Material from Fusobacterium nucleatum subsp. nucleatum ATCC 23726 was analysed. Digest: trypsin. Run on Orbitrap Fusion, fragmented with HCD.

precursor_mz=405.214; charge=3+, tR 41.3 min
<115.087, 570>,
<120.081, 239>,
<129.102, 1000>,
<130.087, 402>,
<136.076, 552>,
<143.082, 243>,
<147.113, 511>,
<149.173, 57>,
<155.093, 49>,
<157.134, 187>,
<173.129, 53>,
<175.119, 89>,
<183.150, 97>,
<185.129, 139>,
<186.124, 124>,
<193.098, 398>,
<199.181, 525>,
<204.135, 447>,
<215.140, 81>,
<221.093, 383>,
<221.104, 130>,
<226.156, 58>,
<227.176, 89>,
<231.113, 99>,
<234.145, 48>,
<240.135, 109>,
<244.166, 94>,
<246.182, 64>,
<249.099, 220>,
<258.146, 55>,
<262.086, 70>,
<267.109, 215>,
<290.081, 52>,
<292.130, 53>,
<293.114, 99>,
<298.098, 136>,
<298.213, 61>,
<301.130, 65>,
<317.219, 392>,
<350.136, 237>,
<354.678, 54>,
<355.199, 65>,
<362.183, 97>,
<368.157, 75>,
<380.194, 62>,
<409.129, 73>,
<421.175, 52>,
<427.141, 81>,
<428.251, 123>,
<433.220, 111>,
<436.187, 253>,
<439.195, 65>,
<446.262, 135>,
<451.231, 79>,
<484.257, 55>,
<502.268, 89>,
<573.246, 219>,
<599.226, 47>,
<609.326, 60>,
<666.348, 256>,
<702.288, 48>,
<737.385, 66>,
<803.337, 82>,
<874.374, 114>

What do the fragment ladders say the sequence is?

Given a precursor m/z of 405.214 and a charge of 3+, the neutral mass equals 1212.620 Da.

Starting from water plus a proton (19.018), the y series reads from the C-terminus:
y1 147.113: +128.095 = K
y3 436.187: +289.074 = tentatively C(+57.02) + E, order unknown
y4 573.246: +137.059 = H
y5 702.288: +129.042 = E
y6 803.337: +101.049 = T
y7 874.374: +71.037 = A
What is left from the last y ion to MH+: 339.25 = a gap (residues unknown)

From these steps alone: <gap 339.25>ATEH<gap 289.074>K.

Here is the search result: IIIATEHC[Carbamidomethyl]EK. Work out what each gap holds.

The gap of 339.25 is III, calculated 339.252.
The gap of 289.074 is C[Carbamidomethyl]E, calculated 289.073.
The whole peptide comes to 1212.617 Da, against 1212.620 measured.

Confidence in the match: 0.99
Labelled peaks: 129.102: y1-18, 130.087: y1-17, 147.113: y1, 199.181: a2, 227.176: b2, 258.146: y2-18, 292.130: y7^3, 298.213: int. IIA, 368.157: int. TEH, 409.129: int. EHC[Carbamidomethyl]-18, 427.141: int. EHC[Carbamidomethyl], 436.187: y3, 439.195: int. ATEH, 573.246: y4, 702.288: y5, 803.337: y6, 874.374: y7